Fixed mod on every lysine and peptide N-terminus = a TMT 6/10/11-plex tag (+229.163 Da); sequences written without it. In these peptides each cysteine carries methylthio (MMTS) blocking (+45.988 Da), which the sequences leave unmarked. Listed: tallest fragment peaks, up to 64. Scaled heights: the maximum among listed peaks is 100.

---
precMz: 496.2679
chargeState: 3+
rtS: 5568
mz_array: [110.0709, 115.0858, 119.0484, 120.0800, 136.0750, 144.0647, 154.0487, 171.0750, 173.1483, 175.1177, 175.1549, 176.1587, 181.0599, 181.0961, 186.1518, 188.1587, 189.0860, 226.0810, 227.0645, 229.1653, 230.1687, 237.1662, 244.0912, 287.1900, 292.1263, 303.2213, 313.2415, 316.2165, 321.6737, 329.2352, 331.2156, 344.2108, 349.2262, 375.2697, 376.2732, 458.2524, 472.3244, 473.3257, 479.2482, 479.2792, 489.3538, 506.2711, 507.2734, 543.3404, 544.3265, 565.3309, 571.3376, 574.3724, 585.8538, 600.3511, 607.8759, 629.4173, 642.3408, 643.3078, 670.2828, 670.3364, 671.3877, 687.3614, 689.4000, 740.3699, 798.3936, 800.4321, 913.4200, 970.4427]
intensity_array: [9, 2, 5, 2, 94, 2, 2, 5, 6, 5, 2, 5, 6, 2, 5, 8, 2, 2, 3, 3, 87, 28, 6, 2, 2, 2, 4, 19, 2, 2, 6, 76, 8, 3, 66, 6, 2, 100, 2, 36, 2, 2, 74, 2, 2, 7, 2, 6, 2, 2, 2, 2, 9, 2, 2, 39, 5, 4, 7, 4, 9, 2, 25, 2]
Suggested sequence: NYYQDTPK
ID confidence: almost certain, 99%
Alternative assignments: nothing close
Modifications: only the fixed ones; Mass error: -3.4 ppm; Precursor neutral mass: 1485.782 Da
Fragment matches: 136.0750 (Imm-Y), 230.1687 (cleaved tag), 237.1662 (y(2)++), 244.0912 (int. QD), 292.1263 (int. YQ), 316.2165 (a(1)+), 344.2108 (b(1)+), 376.2732 (y(1)+), 473.3257 (y(2)+), 479.2792 (a(2)+), 507.2734 (b(2)+), 574.3724 (y(3)+), 642.3408 (a(3)+), 670.3364 (b(3)+), 671.3877 (y(4)-H2O+), 689.4000 (y(4)+), 798.3936 (b(4)+), 800.4321 (y(5)-NH3+), 913.4200 (b(5)+)

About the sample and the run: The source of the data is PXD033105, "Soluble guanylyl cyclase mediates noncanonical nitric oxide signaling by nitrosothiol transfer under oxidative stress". The study's record names Mus musculus and Rattus norvegicus. The protease here was trypsin. The mass spectrometer used for acquisition was Q Exactive HF.